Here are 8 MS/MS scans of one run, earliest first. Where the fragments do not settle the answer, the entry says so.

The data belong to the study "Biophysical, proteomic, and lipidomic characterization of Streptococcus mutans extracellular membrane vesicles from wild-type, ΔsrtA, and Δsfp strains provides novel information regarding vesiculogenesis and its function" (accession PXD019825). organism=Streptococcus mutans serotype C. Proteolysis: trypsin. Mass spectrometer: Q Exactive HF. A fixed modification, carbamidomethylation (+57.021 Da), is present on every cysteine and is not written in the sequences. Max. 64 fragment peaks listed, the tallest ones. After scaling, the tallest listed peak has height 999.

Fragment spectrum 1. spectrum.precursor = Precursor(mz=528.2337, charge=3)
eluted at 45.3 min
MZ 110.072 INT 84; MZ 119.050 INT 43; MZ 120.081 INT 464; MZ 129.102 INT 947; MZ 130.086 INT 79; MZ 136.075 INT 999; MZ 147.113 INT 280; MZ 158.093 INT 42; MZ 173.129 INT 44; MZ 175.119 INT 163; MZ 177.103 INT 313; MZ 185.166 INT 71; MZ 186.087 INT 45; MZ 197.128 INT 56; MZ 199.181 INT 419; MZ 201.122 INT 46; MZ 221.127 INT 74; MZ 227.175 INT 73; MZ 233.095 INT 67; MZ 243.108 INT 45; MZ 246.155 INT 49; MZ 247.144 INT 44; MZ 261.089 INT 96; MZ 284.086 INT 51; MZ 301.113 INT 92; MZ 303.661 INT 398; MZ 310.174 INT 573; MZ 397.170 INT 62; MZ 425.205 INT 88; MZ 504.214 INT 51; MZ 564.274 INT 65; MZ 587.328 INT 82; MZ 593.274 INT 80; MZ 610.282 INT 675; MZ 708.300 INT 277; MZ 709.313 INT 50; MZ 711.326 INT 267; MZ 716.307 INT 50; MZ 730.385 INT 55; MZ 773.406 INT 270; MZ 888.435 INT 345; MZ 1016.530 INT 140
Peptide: GFKMEDYTGQDYK picked at isotope +1
Assignment confidence: 99%
Matched peaks: 120.081 F immonium; 129.102 y1-H2O; 130.086 y1-NH3; 136.075 Y immonium; 147.113 y1; 158.093 b3-H2O^2; 177.103 a2; 186.087 int GQ; 233.095 int ME-CO; 261.089 int ME; 301.113 int GQD; 310.174 y2; 425.205 y3; 504.214 int KMED; 593.274 b5; 610.282 y5; 708.300 b6; 711.326 y6

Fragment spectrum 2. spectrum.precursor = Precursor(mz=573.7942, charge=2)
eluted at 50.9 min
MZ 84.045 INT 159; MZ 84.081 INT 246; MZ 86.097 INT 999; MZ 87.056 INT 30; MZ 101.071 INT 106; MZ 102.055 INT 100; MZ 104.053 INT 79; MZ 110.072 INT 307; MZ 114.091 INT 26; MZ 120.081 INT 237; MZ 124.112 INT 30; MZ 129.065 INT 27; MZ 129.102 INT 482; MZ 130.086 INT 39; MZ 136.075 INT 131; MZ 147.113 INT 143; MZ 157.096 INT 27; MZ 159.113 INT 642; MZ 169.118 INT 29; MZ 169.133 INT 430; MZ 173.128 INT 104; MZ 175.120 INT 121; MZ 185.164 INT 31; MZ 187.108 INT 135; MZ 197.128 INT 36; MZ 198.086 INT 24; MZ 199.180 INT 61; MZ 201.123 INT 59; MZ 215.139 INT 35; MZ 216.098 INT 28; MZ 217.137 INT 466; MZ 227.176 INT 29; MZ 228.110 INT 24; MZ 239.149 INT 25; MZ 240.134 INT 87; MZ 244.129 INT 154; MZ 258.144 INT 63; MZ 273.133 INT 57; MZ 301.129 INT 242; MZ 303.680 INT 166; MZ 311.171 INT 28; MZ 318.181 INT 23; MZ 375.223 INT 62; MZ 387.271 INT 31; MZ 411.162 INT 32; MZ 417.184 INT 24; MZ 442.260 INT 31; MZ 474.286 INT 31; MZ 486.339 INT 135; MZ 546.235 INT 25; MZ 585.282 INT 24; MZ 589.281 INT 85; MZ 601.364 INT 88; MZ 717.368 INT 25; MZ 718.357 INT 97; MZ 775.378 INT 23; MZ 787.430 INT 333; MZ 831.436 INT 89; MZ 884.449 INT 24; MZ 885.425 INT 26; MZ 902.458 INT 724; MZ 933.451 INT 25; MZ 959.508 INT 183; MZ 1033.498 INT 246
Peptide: IMN[+0.9840]GEDVIVR
Assignment confidence: 99%
Matched peaks: 84.045 E-H2O immonium; 86.097 L/I immonium; 102.055 E immonium; 104.053 M immonium; 175.120 y1; 217.137 a2; 387.271 y3; 417.184 b4; 486.339 y4; 601.364 y5; 787.430 y7; 884.449 y8-H2O; 885.425 y8-NH3; 902.458 y8; 1033.498 y9

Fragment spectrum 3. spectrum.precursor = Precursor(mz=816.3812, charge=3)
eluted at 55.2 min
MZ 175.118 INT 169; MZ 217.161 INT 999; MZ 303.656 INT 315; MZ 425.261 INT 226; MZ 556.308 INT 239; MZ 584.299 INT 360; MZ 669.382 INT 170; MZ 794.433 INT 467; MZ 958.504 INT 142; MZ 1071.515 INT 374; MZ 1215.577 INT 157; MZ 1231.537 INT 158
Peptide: VRPACPIYEECGGCQIMHLR picked at isotope +1
Assignment confidence: 90%
Matched peaks: 175.118 y1; 425.261 y3; 556.308 y4; 584.299 b5; 669.382 y5; 794.433 b7; 1071.515 y9; 1215.577 b10; 1231.537 y10

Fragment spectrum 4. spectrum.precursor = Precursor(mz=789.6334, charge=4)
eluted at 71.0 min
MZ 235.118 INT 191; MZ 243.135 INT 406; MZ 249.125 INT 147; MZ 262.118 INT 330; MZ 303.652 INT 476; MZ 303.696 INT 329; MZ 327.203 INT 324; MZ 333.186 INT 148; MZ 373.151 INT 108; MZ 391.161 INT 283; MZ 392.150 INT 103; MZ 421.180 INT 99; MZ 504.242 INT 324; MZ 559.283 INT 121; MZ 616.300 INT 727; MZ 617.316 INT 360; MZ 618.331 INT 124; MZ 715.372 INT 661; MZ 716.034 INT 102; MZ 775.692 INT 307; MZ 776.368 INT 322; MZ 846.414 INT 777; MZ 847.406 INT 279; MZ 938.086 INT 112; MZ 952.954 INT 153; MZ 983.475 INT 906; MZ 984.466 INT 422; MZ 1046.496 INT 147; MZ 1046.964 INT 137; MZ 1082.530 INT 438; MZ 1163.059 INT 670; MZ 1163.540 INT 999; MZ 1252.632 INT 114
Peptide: NVIEFNIPHADHGSENQGIVHMVGPETGR picked at isotope +1
Assignment confidence: 85%
Close rivals: something else (prob. 15%)
Matched peaks: 235.118 int PH; 243.135 int IE; 262.118 int FN; 327.203 b3; 333.186 y3; 373.151 int EFN-H2O; 391.161 int EFN; 421.180 int PHAD; 504.242 int IEFN; 559.283 y5; 616.300 y6; 715.372 y7; 775.692 y22^3; 846.414 y8; 847.406 y16-NH3^2; 952.954 y18^2; 983.475 y9; 1082.530 y10; 1163.059 y22^2; 1252.632 y12

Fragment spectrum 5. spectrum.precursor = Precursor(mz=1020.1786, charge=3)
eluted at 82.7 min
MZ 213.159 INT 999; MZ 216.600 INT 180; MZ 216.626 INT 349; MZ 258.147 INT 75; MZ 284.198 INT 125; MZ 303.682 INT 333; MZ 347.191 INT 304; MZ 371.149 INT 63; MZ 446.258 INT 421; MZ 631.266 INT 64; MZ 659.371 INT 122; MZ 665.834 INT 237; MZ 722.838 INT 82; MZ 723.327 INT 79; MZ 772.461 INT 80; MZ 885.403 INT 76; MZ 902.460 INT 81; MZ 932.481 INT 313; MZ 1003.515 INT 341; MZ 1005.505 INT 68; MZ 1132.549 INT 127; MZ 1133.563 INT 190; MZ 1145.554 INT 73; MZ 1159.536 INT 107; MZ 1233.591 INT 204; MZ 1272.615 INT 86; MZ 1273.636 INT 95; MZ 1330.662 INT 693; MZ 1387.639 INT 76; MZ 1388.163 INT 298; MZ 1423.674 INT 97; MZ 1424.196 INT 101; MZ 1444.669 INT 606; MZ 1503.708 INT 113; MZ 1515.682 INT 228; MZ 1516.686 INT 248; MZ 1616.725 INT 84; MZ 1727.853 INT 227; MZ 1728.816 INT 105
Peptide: VLAPSDENPRYTVLGDPTEACLNVVAEK picked at isotope +1
Assignment confidence: 85%
Close rivals: something else (prob. 15%)
Matched peaks: 213.159 b2; 258.147 y2-H2O; 284.198 b3; 347.191 y3; 446.258 y4; 659.371 y6; 665.834 y12^2; 772.461 y7; 932.481 y8; 1003.515 y9; 1132.549 y10; 1233.591 y11; 1330.662 y12; 1727.853 b16

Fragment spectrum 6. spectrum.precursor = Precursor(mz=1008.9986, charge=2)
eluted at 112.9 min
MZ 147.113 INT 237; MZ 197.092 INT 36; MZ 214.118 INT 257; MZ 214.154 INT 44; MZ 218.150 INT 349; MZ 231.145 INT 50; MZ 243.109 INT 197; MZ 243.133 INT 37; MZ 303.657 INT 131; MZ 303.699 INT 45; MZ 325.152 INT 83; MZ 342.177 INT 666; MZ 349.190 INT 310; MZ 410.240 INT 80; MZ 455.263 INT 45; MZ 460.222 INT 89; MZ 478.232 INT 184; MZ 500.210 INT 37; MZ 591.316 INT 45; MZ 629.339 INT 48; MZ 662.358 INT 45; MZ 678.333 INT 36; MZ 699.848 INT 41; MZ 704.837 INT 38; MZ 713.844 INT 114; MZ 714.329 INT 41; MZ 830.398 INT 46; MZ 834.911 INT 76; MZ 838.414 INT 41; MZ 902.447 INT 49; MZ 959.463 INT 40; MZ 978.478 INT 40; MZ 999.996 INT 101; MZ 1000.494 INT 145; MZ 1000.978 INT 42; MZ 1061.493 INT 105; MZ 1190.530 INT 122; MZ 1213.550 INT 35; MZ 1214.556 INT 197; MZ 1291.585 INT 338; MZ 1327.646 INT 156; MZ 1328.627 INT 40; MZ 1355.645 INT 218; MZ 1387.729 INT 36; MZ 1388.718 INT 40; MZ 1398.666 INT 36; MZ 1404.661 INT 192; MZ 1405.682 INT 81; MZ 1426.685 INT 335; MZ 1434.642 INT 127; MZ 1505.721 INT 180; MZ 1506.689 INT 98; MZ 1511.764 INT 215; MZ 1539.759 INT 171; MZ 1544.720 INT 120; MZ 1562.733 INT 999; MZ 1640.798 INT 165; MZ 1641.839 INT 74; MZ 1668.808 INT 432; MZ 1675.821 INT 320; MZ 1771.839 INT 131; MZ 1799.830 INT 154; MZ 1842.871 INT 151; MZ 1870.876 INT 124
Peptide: VNQIGTLTETFEAIEMAK with a sodium ion in place of a proton (+21.982 Da); the site is not settled
Assignment confidence: 90%
Matched peaks: 147.113 y1; 197.092 b2-NH3; 214.118 b2; 218.150 y2; 243.109 int NQ; 243.133 int IE; 325.152 b3-NH3; 342.177 b3; 349.190 y3; 455.263 b4; 460.222 y4-H2O; 478.232 y4; 591.316 y5; 662.358 y6; 838.414 y15^2; 902.447 y16^2; 959.463 y17^2; 999.996 p-H2O^2; 1000.494 p-NH3^2; 1061.493 y9; 1190.530 y10; 1291.585 y11; 1327.646 a12; 1355.645 b12; 1404.661 y12; 1426.685 b13; 1505.721 y13; 1511.764 a14; 1539.759 b14; 1544.720 y14-H2O; 1562.733 y14; 1668.808 b15; 1675.821 y15; 1799.830 b16; 1870.876 b17

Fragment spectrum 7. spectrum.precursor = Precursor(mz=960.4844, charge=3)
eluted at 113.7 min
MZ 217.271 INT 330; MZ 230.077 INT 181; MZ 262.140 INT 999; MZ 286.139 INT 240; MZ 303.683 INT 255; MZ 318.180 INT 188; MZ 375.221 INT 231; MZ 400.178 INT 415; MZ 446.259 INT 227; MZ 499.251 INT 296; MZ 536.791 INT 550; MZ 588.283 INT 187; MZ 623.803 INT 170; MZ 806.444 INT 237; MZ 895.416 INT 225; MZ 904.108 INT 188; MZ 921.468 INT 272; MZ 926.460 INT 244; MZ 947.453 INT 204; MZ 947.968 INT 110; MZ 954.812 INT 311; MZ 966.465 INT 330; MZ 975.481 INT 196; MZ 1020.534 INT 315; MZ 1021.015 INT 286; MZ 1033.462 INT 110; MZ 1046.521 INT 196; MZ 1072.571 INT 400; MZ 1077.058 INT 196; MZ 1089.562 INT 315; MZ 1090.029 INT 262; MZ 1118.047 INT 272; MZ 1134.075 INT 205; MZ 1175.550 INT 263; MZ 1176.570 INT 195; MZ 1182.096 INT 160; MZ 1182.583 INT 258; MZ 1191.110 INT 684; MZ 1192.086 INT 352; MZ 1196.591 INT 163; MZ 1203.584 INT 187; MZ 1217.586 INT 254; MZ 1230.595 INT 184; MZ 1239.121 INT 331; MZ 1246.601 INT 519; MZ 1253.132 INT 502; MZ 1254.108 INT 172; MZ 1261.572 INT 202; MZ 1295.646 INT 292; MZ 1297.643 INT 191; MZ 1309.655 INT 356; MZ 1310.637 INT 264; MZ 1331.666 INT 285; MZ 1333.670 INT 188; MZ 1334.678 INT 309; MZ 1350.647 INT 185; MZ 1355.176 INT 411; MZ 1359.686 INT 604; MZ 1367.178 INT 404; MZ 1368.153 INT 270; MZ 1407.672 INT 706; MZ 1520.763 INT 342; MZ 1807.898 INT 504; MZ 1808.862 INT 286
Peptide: unknown

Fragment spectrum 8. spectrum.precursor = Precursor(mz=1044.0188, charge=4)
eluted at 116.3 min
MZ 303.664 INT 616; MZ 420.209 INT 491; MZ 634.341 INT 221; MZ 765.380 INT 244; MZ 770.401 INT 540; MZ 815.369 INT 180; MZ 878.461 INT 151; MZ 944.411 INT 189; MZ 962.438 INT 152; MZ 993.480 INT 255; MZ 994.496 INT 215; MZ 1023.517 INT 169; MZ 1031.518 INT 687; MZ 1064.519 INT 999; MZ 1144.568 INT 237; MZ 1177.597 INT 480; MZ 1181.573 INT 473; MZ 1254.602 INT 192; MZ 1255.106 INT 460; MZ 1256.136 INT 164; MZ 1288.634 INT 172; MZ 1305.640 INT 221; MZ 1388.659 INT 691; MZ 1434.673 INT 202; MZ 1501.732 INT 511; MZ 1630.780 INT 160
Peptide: VAYENTHFALEN[+0.9840]GFRPVVGTTGFTQEQIADLMTLSADK picked at isotope +1
Assignment confidence: 85%
Close rivals: something else (prob. 15%)
Matched peaks: 420.209 y4; 634.341 y6; 765.380 y7; 815.369 b7; 878.461 y8; 944.411 b8-H2O; 962.438 b8; 993.480 y9; 1023.517 b18^2; 1064.519 y10; 1144.568 b21-NH3^2; 1177.597 y11; 1181.573 b22^2; 1255.106 b23^2; 1288.634 y12-NH3; 1305.640 b24^2